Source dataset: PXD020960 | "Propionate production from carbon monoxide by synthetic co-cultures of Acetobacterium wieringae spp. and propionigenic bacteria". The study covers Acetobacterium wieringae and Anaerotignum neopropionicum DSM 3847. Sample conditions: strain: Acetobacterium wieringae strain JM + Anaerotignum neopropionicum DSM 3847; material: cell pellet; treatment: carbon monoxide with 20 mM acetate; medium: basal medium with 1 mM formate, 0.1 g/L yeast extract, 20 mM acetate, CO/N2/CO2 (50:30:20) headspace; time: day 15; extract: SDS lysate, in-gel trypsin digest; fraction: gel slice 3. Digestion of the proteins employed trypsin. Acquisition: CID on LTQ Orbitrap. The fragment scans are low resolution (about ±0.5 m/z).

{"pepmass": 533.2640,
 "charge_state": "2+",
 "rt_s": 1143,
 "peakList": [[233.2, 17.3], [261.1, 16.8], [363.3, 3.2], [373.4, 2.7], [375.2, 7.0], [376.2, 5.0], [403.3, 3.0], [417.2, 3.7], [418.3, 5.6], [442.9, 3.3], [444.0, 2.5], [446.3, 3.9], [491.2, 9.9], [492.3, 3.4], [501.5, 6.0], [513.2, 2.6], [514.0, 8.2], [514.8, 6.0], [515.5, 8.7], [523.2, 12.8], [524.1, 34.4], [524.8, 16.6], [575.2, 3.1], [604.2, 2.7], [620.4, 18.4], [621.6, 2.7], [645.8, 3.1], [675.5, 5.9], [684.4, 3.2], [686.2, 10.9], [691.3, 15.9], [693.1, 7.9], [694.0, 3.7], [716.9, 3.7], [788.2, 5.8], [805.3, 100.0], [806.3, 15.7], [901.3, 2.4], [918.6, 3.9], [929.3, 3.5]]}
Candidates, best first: {"FLNAEDASAK": "99%"}
Modified residues: none | Elemental formula: C46H72N12O17 | Intensity explained: 65% | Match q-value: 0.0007 | Protein match: Cytidylate kinase (cmk_3, A0A136WBG4) | Protein positions: 52-61 | Termini: one end was not made by the enzyme
Ion assignments:
- y8+, 805.3
- precursor-H2O++, 524.1
- y6+, 620.4
- a2+, 233.2
- b2+, 261.1
- y7+, 691.3
- y8+ M+1, 806.3
- y5+, 491.2
- b3+, 375.2
- a4+, 418.3
- y9+, 918.6
- b4+, 446.3
- y5+ M+1, 492.3
- b5+, 575.2
- y8++, 403.3